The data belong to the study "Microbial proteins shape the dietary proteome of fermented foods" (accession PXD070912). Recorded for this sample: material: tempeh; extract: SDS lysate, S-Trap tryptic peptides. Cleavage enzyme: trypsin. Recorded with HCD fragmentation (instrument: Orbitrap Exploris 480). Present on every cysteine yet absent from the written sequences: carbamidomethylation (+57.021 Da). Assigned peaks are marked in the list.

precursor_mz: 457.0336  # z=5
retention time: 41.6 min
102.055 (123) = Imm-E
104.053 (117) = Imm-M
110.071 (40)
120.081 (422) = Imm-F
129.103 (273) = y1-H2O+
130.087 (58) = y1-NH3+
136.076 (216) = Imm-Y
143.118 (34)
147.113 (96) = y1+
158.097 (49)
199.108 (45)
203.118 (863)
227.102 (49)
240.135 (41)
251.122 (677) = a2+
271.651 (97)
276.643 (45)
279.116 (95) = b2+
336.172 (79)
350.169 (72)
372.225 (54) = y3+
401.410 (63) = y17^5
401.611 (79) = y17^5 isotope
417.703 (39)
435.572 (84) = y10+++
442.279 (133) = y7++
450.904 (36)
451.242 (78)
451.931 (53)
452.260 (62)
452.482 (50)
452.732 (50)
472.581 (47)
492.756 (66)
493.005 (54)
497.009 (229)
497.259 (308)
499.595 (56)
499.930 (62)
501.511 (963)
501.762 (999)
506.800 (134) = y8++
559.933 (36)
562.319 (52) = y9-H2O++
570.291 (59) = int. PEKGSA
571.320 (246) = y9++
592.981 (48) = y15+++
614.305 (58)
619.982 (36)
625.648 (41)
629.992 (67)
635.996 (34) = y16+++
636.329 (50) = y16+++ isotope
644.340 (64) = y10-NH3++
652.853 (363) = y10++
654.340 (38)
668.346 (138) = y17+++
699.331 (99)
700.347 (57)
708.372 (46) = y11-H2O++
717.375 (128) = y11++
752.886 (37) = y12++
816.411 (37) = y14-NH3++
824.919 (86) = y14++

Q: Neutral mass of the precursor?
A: 2280.132 Da, found by subtracting 1.00728 from the m/z and multiplying the difference by 5.

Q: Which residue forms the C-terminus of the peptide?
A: Lysine, K.

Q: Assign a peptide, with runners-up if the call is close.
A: FMPEKGSAEYEELRKNPQK (0.99)